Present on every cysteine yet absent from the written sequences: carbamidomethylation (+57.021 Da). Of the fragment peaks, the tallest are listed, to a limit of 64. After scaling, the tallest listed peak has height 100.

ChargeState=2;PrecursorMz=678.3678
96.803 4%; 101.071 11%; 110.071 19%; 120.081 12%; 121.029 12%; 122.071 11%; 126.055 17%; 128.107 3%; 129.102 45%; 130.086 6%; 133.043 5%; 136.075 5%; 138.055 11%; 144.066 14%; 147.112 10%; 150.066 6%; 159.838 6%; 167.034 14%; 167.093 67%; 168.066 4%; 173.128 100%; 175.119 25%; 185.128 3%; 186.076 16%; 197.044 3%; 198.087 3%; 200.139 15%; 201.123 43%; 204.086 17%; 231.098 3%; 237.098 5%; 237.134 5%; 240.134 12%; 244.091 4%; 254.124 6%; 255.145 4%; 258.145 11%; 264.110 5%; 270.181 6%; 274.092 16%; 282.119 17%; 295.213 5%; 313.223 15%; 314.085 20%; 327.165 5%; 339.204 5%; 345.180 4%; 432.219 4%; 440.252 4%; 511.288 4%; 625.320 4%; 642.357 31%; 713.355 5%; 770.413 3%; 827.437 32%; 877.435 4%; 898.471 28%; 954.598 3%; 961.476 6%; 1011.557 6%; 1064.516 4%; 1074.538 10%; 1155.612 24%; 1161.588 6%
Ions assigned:
101.071 → imm Q
173.128 → a2
175.119 → y1
185.128 → internal-LA
201.123 → b2
240.134 → b3-H2O
258.145 → b3
327.165 → b4-H2O
339.204 → internal-QPL
345.180 → b4
432.219 → y3
440.252 → b5-H2O
511.288 → b6-H2O
642.357 → y5
770.413 → y6
827.437 → y7
898.471 → y8
1011.557 → y9
1155.612 → y11
Peptide candidates:
- TVGSLAGQPLQER	99%
Mods: none; Theoretical neutral mass: 1354.7205 Da; Precursor error: +0.4 ppm; Intensity explained: 43%; Bond coverage: 9 of 12; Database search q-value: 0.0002; Protein's organism: Homo sapiens; Observed mass: 1354.721 Da; Cleavage: one end was not made by the enzyme

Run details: This sample is of Homo sapiens origin. Experimental condition: material: cerebrospinal fluid. Digestion protease: trypsin. Note that the instrument was Q Exactive. The peak lists were processed by MaxQuant, which moves fragments of known charge to their 1+ m/z.